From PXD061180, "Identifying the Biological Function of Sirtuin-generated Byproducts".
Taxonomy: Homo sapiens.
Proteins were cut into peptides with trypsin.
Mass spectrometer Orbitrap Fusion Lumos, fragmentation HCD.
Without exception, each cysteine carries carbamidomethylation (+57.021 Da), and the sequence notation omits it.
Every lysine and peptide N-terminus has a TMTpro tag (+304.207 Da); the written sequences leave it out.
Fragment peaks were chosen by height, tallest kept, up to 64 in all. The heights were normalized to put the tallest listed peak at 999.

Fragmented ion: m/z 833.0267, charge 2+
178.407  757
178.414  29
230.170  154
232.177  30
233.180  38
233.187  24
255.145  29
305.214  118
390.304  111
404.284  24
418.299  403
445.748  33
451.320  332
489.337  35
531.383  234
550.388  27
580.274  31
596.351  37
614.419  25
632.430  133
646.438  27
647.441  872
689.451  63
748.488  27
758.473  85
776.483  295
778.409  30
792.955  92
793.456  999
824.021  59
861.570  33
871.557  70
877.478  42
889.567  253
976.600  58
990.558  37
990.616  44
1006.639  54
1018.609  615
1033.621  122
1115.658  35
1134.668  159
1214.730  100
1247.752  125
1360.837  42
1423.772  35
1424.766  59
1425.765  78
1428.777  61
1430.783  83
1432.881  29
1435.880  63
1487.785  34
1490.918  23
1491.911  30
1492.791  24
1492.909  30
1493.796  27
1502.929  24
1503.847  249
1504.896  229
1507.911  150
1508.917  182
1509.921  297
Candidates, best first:
1. LLTGSLEPVK, 99%
PTMs: only the fixed ones; Chemical formula: C64[13C]14H135N13[15N]4O21; Bond coverage: 9 of 9; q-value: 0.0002; From protein: Transcription termination factor 3, mitochondrial (MTERF3, Q96E29); Position in protein: 286-295; Species: Homo sapiens
Assignments:
647.441  y3
1018.609  b7
418.299  b1
451.320  y1
776.483  b5
889.567  b6
531.383  b2
1134.668  y8
632.430  b3
1247.752  y9
1033.621  y7
305.214  whole tag
390.304  a1
1214.730  b9
758.473  b5-H2O
871.557  b6-H2O
689.451  b4
824.021  precursor-H2O(2+)
976.600  y6
990.616  a7
1115.658  b8
861.570  a6
748.488  a5
550.388  y2
614.419  b3-H2O